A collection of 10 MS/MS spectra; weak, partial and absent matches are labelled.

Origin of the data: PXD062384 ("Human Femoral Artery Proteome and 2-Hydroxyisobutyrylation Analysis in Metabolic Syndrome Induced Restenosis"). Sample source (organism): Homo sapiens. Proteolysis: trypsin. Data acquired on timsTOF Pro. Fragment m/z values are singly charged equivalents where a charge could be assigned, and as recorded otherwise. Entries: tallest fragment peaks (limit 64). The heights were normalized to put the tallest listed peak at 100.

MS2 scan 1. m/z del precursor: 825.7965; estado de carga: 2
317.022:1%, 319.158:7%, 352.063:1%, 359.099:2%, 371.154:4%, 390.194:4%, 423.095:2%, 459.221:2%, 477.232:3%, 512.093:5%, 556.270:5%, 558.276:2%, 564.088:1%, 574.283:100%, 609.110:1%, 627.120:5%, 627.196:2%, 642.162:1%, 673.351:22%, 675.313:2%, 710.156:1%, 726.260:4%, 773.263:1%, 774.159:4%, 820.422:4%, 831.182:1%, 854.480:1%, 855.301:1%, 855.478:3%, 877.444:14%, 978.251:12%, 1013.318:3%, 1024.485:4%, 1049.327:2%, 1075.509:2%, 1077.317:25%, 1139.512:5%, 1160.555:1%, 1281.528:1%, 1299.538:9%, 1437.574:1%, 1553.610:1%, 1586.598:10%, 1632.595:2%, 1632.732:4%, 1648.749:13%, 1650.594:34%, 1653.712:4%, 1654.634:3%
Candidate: C(cys)EC(cam)DM(ox)GFVPSADGK [90%]
Error: -2.8 ppm; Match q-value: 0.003; Source protein: Fibrillin-1 (FBN1, P35555); Neutral mass: 1649.578 Da
Peak identities:
- 319.158: y3
- 390.194: y4
- 477.232: y5
- 574.283: y6
- 673.351: y7
- 820.422: y8
- 877.444: y9
- 1024.485: y10
- 1139.512: y11
- 1299.538: y12
- 352.063: b2
- 512.093: b3
- 627.120: b4
- 774.159: b5
- 831.182: b6
- 978.251: b7
- 1077.317: b8
- 459.221: y5-H2O
- 556.270: y6-H2O
- 1075.509: y11-CH4SO
- 1281.528: y12-H2O
- 609.110: b4-H2O
- 710.156: b5-CH4SO
- 1013.318: b8-CH4SO
- 1049.327: a8
- 1650.594: p
- 371.154: int(PSAD)

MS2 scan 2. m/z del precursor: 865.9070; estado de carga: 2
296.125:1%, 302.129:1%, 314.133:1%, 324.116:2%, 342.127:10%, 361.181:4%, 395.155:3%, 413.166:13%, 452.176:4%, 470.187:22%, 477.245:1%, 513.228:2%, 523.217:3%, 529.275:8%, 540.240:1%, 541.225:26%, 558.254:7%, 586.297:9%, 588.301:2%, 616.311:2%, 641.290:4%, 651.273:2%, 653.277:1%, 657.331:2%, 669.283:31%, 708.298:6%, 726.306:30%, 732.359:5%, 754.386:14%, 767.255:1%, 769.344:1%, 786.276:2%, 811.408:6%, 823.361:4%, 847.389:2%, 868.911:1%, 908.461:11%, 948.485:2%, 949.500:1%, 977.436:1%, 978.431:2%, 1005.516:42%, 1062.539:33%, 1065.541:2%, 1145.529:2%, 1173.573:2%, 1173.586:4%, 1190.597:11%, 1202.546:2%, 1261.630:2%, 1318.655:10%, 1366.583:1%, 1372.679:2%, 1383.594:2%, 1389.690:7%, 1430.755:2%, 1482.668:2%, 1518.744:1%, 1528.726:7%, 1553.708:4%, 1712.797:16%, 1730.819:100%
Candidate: DPEQQMELNRESVR [15%]; or DAPEGGFDAVLQ(-nh3)AAVC(cam)K [10%]
Different peptides fit this precursor.
Neutral mass: 1729.799 Da
Peak identities for the first candidate:
- 1261.630: y10
- 1389.690: y11
- 1518.744: y12
- 342.127: b3
- 470.187: b4
- 324.116: b3-H2O
- 452.176: b4-H2O
- 314.133: a3
- 1730.819: p

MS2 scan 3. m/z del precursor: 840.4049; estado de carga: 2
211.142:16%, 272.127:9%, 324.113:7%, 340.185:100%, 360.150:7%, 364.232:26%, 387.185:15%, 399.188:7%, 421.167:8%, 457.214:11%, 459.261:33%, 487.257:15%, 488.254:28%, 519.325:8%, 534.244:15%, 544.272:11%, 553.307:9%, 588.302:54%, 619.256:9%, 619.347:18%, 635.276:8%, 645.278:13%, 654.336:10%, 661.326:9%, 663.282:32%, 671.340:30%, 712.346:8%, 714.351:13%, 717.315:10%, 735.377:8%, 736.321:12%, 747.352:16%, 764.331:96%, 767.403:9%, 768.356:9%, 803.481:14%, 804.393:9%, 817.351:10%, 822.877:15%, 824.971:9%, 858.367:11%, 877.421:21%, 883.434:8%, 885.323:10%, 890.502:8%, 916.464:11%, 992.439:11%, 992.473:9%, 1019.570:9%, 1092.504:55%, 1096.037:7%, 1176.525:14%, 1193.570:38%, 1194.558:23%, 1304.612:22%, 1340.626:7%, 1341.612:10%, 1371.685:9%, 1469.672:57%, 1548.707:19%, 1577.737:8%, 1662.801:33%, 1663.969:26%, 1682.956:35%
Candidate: (+26)-IAEFTTNLTEEEEK [85%]
Error: +0.9 ppm; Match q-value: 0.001; Source protein: Myosin-9 (MYH9, P35579); Neutral mass: 1678.795 Da
Peak identities:
- 534.244: y4
- 663.282: y5
- 764.331: y6
- 877.421: y7
- 1092.504: y9
- 1193.570: y10
- 1340.626: y11
- 1469.672: y12
- 211.142: b2
- 340.185: b3
- 487.257: b4
- 588.302: b5
- 916.464: b8
- 387.185: y3-H2O
- 645.278: y5-H2O
- 1176.525: y10-NH3
- 671.340: b6-H2O
- 459.261: a4

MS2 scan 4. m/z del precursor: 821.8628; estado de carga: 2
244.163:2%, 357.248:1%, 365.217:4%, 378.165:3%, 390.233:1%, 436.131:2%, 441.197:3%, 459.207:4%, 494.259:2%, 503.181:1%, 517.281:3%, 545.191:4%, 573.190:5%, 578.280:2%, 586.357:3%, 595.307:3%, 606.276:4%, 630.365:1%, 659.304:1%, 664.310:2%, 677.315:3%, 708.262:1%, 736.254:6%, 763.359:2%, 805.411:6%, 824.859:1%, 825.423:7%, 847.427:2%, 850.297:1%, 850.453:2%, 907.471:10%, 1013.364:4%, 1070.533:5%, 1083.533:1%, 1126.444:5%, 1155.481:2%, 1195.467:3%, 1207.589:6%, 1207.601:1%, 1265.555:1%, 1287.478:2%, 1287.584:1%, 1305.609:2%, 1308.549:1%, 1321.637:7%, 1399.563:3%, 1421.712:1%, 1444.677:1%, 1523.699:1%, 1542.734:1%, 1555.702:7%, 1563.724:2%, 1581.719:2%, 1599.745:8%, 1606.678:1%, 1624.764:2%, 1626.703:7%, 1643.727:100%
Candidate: C(cys)VNHYGGYLC(cam)LPK [85%]
Error: +0.5 ppm; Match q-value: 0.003; Source protein: EGF-containing fibulin-like extracellular matrix protein 1 (EFEMP1, Q12805); Neutral mass: 1641.711 Da
Peak identities:
- 244.163: y2
- 357.248: y3
- 517.281: y4
- 630.365: y5
- 850.453: y7
- 907.471: y8
- 1070.533: y9
- 1207.589: y10
- 1321.637: y11
- 436.131: b3
- 573.190: b4
- 736.254: b5
- 850.297: b7
- 1013.364: b8
- 1126.444: b9
- 1399.563: b11
- 708.262: a5

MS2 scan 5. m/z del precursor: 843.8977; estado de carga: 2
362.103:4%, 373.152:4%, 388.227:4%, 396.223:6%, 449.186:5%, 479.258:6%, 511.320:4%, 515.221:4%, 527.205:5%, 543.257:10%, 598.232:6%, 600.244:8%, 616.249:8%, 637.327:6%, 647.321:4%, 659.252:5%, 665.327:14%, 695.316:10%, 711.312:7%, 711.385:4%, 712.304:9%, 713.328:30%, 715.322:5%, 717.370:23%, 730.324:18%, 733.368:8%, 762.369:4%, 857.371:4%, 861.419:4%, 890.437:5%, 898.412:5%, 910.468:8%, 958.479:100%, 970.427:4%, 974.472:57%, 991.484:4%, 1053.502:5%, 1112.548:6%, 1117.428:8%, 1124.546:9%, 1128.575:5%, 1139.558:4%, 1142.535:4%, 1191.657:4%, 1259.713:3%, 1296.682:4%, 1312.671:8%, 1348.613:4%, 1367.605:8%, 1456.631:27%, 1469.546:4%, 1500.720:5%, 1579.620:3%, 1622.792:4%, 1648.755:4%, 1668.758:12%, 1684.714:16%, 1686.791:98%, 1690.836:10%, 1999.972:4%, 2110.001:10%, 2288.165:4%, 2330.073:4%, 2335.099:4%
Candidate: unassigned
Neutral mass: 1685.781 Da

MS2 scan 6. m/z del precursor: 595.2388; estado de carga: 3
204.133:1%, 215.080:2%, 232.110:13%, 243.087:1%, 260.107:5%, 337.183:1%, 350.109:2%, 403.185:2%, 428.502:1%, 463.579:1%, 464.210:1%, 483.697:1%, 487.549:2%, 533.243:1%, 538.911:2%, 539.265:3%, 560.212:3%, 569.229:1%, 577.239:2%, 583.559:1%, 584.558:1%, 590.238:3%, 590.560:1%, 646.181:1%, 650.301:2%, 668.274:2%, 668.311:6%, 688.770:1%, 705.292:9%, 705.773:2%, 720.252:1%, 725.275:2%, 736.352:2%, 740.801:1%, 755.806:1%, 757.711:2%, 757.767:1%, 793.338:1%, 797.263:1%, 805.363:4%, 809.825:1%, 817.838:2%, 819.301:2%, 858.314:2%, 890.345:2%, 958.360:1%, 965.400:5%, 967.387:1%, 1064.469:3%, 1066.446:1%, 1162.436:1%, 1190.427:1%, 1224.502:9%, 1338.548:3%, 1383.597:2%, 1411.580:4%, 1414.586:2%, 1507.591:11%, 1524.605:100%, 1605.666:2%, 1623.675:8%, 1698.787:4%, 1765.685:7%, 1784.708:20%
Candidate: C(cam)VN(deam)GQC(cam)VC(cam)HEGFMGK [98%]
Error: -0.0 ppm; Source protein: Tenascin (TNC, P24821); Neutral mass: 1782.695 Da
Peak identities:
- 204.133: y2
- 539.265: y5
- 668.311: y6
- 805.363: y7
- 403.185: y7^2
- 965.400: y8
- 1064.469: y9
- 1224.502: y10
- 705.292: y12^2
- 1524.605: y13
- 1623.675: y14
- 260.107: b2
- 560.212: b5
- 720.252: b6
- 819.301: b7
- 725.275: b12^2
- 650.301: y6-H2O
- 668.274: y11-NH3^2
- 1507.591: y13-NH3
- 1605.666: y14-H2O
- 232.110: a2

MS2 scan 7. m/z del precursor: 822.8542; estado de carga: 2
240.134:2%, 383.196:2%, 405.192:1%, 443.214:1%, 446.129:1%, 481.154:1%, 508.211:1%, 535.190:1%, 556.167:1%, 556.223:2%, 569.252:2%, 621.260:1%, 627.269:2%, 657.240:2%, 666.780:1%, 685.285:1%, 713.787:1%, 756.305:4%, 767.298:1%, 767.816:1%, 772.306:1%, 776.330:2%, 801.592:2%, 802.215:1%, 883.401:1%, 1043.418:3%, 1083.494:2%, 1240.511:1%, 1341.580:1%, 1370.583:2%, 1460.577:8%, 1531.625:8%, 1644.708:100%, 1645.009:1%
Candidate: IAEC(cam)SSQLAEEEEK with a sodium ion in place of a proton (+21.982 Da) (unlocalised) [40%]
Neutral mass: 1643.694 Da
Peak identities:
- 405.192: y3
- 556.223: y4
- 756.305: y6
- 1460.577: y12
- 1531.625: y13
- 776.330: b7
- 1240.511: b11
- 1644.708: p

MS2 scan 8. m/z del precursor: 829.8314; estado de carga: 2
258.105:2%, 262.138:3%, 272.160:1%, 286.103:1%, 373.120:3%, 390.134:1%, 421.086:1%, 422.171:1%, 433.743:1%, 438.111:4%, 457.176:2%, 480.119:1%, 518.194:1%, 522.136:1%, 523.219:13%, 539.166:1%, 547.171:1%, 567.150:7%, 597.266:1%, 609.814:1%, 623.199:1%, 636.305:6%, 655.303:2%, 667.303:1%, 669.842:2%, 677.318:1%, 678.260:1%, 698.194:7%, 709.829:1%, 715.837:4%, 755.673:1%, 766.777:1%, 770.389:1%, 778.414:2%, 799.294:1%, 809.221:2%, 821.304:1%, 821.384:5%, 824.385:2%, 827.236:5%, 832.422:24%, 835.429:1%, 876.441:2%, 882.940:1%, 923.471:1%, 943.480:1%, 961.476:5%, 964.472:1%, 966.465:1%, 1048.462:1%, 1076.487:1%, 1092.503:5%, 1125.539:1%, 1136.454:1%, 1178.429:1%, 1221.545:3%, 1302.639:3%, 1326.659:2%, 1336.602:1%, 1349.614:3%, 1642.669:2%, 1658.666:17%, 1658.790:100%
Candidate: C(cys)SQEMEPVITC(cam)DK [85%]
Error: +1.6 ppm; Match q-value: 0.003; Source protein: Epsilon-sarcoglycan (SGCE, O43556); Neutral mass: 1657.648 Da
Peak identities:
- 262.138: y2
- 422.171: y3
- 523.219: y4
- 636.305: y5
- 832.422: y7
- 961.476: y8
- 1092.503: y9
- 1221.545: y10
- 1349.614: y11
- 438.111: b3
- 567.150: b4
- 698.194: b5
- 827.236: b6
- 1136.454: b9
- 709.829: y12-H2O^2
- 421.086: b3-NH3
- 809.221: b6-H2O
- 821.304: p-NH3^2
- 390.134: int(EME)
- 518.194: int(QEME)

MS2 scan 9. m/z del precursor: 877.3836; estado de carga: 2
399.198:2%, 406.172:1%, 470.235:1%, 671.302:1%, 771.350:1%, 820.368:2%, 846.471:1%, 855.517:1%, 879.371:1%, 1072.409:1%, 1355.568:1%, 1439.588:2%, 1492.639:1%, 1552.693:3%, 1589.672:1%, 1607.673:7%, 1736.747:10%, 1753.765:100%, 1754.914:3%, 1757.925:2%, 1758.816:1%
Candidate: NSLC(cam)IENSC(cam)IAAHDK and a sodium ion in place of a proton (+21.982 Da), position not fixed by the fragments [40%]
Neutral mass: 1752.753 Da
Peak identities:
- 399.198: y3
- 470.235: y4
- 1439.588: y12
- 1552.693: y13
- 820.368: y14^2
- 1355.568: b12
- 1492.639: b13
- 1607.673: b14
- 1589.672: b14-H2O
- 1753.765: p

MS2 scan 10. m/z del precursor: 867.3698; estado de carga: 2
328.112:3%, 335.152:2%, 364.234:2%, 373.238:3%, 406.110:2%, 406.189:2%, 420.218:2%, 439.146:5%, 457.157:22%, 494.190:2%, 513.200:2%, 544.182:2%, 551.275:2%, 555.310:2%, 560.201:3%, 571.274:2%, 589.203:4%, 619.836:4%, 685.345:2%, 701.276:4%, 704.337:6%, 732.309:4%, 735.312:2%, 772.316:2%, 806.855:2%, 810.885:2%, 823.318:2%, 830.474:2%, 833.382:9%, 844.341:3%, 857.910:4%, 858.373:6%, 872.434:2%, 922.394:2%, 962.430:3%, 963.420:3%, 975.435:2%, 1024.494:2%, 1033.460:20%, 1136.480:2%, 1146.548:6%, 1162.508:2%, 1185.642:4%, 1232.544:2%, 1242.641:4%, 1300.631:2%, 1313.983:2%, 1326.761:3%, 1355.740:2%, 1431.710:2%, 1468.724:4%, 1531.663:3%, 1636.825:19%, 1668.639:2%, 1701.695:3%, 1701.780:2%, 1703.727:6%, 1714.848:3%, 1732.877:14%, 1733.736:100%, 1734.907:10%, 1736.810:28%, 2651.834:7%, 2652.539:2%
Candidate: (+26)-EGEDMIAEEHFGSEK [35%]
Neutral mass: 1732.725 Da
Peak identities:
- 704.337: y6
- 833.382: y7
- 962.430: y8
- 1033.460: y9
- 1146.548: y10
- 457.157: b4
- 701.276: b6
- 772.316: b7
- 439.146: b4-H2O
- 858.373: p-H2O^2
- 1733.736: p